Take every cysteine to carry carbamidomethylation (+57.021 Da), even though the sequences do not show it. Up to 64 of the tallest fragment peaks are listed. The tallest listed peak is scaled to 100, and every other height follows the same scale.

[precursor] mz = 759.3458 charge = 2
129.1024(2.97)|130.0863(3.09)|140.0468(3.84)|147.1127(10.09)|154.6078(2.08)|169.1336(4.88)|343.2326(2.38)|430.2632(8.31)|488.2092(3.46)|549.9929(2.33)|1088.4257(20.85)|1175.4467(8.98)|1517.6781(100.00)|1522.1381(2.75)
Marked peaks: {"129.1024": "y1-H2O", "130.0863": "y1-NH3", "147.1127": "y1", "343.2326": "y3", "430.2632": "y4", "488.2092": "b4", "1088.4257": "b11", "1175.4467": "b12", "1517.6781": "precursor"}
Possible sequences:
* SREDGGQEGGDSPVK [0.90]
Formula: C59H96N20O27
Theoretical neutral mass: 1516.6754 Da
Mass error: +1.1 ppm
Bond coverage: 4 of 14
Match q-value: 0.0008
Source protein: Hyaluronan/mRNA-binding protein domain-containing protein (NEMVEDRAFT_v1g240667, A7RTY8)
Location: 118-132
Taxon: Nematostella vectensis
Precursor neutral mass: 1516.677 Da
Order taken from the database: S1-D4, G5-D11, P13-V14

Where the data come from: The sample was sourced from Nematostella vectensis. Enzyme used for proteolysis: trypsin. The spectra were recorded on Q Exactive. Peaks come from MaxQuant's processed lists, in which most multiply charged fragments are given as 1+.